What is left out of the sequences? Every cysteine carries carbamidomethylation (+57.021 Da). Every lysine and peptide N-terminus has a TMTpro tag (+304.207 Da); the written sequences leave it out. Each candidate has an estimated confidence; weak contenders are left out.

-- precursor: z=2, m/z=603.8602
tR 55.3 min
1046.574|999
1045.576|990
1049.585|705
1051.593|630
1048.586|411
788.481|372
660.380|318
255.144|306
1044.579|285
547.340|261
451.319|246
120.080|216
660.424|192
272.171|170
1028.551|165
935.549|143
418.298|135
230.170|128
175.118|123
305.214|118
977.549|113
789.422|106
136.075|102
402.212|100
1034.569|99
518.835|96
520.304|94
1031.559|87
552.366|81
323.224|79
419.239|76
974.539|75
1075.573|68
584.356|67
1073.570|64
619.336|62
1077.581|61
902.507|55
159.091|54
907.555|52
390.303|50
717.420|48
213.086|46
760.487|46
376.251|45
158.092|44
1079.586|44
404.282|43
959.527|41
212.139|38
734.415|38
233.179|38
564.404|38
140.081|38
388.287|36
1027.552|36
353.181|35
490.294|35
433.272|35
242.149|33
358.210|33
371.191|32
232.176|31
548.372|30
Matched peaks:
ion	m/z
y(1)	175.118
y(2)	272.171
y(3)	419.239
y(5)	660.380
y(6)	789.422
b(1)	418.298
b(2)	547.340
b(3)	660.424
b(4)	788.481
b(5)	935.549
y(1)-NH3	158.092
y(2)-NH3	255.144
y(3)-NH3	402.212
a(1)	390.303
a(4)	760.487
a(5)	907.555
internal ELQ-H2O	353.181
internal ELQ	371.191
immonium F	120.080
intact tag	305.214
Peptide candidates:
1. LELQFPR - confident
Molecular formula: C50[13C]7H92N12[15N]2O14
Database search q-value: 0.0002
Residues the ladder does not order: none

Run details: Organism(s): Homo sapiens. The digest was prepared with trypsin. The peptide ions were fragmented by HCD; the mass spectrometer was Orbitrap Fusion Lumos.